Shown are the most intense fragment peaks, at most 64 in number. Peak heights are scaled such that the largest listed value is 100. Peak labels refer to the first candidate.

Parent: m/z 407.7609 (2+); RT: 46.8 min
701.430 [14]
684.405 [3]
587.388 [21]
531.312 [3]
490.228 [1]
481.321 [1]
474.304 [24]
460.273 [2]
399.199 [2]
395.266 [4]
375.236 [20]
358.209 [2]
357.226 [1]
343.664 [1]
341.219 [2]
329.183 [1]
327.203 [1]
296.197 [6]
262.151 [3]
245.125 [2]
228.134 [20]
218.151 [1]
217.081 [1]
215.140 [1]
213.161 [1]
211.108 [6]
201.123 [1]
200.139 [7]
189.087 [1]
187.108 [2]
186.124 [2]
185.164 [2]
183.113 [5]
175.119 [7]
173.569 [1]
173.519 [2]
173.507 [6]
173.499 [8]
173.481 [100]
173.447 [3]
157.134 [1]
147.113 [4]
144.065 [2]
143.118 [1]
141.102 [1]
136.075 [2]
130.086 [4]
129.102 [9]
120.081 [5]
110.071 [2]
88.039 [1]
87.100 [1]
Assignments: y1 +R (175.12); y2 +S (262.15); y3 +L (375.24); y4 +V (474.30); y5 +I (587.39); y6 +N (701.43); b2 +IN (228.13); b3 +I (341.22); y2-NH3 (245.13); y3-H2O (357.23); y3-NH3 (358.21); y6-NH3 (684.41); b2-NH3 (211.11); a2 (200.14); int LS-H2O (183.11); int IV-CO (185.16); int LS (201.12); int IV (213.16); int NIV (327.20)
Candidate: INIVLSR (0.99)
Elemental formula: C36H67N11O10
Calculated mass: 813.5072 Da
Precursor mass error: +0.0 ppm
Matched intensity: 44%
Cleavages seen: 6 of 6
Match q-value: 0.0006
Precursor neutral mass: 813.507 Da
Order not shown by the fragments: none

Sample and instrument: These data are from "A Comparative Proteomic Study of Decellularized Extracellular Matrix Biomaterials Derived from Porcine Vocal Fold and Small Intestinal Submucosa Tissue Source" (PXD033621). Source species: Sus scrofa. Sample details: material: vocal fold; treatment: decellularized. Proteolysis was carried out with trypsin. These spectra were measured on Orbitrap Fusion.